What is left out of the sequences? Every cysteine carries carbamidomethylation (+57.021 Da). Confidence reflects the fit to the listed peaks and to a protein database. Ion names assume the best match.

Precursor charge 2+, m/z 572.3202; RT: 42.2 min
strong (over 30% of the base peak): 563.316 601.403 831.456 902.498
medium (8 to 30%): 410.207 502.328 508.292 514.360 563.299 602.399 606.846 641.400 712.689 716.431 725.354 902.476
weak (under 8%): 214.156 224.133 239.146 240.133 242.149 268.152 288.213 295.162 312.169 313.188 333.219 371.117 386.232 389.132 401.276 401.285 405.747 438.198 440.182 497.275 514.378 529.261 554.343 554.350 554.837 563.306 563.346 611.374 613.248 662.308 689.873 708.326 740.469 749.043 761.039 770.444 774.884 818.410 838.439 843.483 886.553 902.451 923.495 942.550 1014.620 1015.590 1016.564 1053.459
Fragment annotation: 401.285: y3, 514.378: y4, 601.403: y5, 716.431: y6, 831.456: y7, 902.498: y8, 1015.590: y9, 508.292: y9²⁺, 242.149: b2, 313.188: b3, 410.207: b4-H2O, 613.248: b6-NH3, 725.354: b7-H2O, 838.439: b8-H2O, 214.156: a2, 563.316: prec-H2O²⁺, 389.132: ADDS internal
Candidates, best first:
- QLADDSLLIR	0.99
Theoretical neutral mass: 1142.6295 Da
Precursor error: -3.2 ppm
Backbone bonds with an ion: 7 of 9
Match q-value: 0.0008
Protein: PhoU domain-containing protein (NEF87_002339, A0ABY6HU34)
Measured neutral mass: 1142.626 Da
Order not shown by the fragments: L8-R10

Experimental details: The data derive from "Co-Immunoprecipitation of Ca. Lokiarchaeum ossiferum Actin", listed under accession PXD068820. Biological source: Candidatus Lokiarchaeum ossiferum. Sample details: material: formaldehyde-crosslinked cell lysate; treatment: IgG beads (control); extract: immunoprecipitation, on-bead digest. Protease used: trypsin. Run on timsTOF HT.